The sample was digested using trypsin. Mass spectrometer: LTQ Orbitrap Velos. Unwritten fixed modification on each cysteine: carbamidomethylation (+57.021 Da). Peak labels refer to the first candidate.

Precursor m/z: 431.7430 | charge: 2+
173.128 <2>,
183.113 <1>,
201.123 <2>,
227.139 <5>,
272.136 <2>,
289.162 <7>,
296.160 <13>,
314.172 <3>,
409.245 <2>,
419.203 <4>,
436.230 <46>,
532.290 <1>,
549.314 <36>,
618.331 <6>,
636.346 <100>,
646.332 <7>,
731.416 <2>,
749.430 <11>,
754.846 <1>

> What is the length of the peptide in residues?
It contains 8 residues.

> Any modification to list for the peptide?
Yes. On the peptide: acetylation on the N-terminus.

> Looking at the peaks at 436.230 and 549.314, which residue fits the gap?
They sit 113.084 apart, and that matches leucine or isoleucine (L/I) (residue mass 113.084).

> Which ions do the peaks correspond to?
289.162 [y3 +GGR]; 436.230 [y4 +F]; 549.314 [y5 +L]; 636.346 [y6 +S]; 749.430 [y7 +L]; 227.139 [b2 +(ac)-AL]; 314.172 [b3 +S]; 272.136 [y3-NH3]; 419.203 [y4-NH3]; 532.290 [y5-NH3]; 618.331 [y6-H2O]; 731.416 [y7-H2O]; 296.160 [b3-H2O]; 409.245 [b4-H2O]; 173.128 [int LS-CO]; 183.113 [int LS-H2O]; 201.123 [int LS]

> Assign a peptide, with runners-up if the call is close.
(ac)-ALSLFGGR (confidence 99%)

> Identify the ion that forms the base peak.
The peak at m/z 636.346 is assigned to y6, which represents the last 6 residues (SLFGGR), charge 1+.

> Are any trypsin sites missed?
Zero.

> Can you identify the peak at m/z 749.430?
m/z 749.430 is y7: the last 7 residues (LSLFGGR), charge 1+.